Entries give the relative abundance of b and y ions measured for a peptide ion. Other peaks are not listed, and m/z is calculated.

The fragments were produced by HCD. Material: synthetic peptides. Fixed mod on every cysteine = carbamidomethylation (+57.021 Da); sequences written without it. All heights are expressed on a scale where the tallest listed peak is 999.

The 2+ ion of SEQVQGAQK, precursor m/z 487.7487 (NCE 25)
147.113	241	y1
217.082	936	b2
266.148	17	y5++
275.171	110	y2
345.140	573	b3
346.208	54	y3
379.711	376	y7++
403.230	647	y4
444.209	255	b4
531.289	909	y5
572.267	88	b5
629.289	15	b6
630.357	840	y6
700.326	53	b7
758.416	999	y7
828.385	21	b8

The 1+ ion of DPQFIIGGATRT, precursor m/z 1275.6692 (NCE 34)
213.087	5	b2
276.167	6	y2
341.146	26	b3
377.214	6	y3
448.251	5	y4
488.214	84	b4
505.273	7	y5
562.294	14	y6
601.298	58	b5
675.378	10	y7
714.382	21	b6
771.404	10	b7
788.462	8	y8
828.425	5	b8
899.462	7	b9
935.531	10	y9
1063.589	9	y10
1156.611	16	b11
1160.642	999	y11

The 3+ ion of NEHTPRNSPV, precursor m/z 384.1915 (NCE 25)
118.086	6	y1
215.139	68	y2
244.093	8	b2
381.152	31	b3
425.202	77	b7++
468.718	999	b8++
482.199	30	b4
517.244	20	b9++
669.368	8	y6

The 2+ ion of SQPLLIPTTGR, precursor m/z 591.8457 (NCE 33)
175.119	20	y1
216.098	326	b2
232.140	6	y2
266.148	15	y5++
313.151	29	b3
322.690	6	y6++
333.188	5	y3
426.235	34	b4
434.236	15	y4
484.300	160	y9++
531.289	999	y5
539.319	47	b5
644.373	359	y6
652.403	8	b6
757.457	437	y7
870.541	117	y8
967.594	849	y9

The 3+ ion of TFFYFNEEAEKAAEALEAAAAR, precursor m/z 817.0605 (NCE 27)
175.119	70	y1
249.123	426	b2
388.230	51	y4
396.192	272	b3
459.267	173	y5
588.310	195	y6
701.394	188	y7
750.886	124	y15++
772.431	153	y8
815.408	120	y16++
872.429	326	y17++
901.474	147	y9
945.963	644	y18++
972.511	126	y10
1027.495	592	y19++
1043.548	87	y11
1101.029	999	y20++
1174.563	67	y21++

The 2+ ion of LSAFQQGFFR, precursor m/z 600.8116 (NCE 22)
175.119	170	y1
201.123	434	b2
272.160	295	b3
322.187	360	y2
391.701	183	y6++
419.229	238	b4
465.235	425	y7++
469.256	140	y3
500.754	711	y8++
526.277	945	y4
544.270	411	y9++
547.287	241	b5
654.336	999	y5
675.346	208	b6
732.367	36	b7
782.394	934	y6
879.436	96	b8
929.463	686	y7
1000.500	587	y8
1026.504	38	b9
1087.532	306	y9

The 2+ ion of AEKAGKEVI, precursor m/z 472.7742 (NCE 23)
132.102	204	y1
201.087	255	b2
231.170	182	y2
372.734	999	y7++
400.219	121	b4
407.227	647	b8++
437.256	232	y8++
545.329	195	y5
616.366	517	y6
744.461	409	y7
813.446	140	b8

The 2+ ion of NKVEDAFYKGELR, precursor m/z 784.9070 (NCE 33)
175.119	192	y1
243.145	541	b2
288.203	380	y2
342.214	539	b3
417.246	21	y3
456.751	8	y7++
471.256	109	b4
474.267	226	y4
492.269	27	y8++
549.783	31	y9++
586.283	93	b5
602.362	177	y5
614.304	52	y10++
657.320	46	b6
663.838	154	y11++
727.886	155	y12++
765.425	280	y6
804.389	35	b7
912.494	311	y7
967.452	34	b8
983.531	523	y8
1095.547	16	b9
1098.558	405	y9
1152.568	14	b10
1227.600	999	y10
1281.611	40	b11
1326.669	694	y11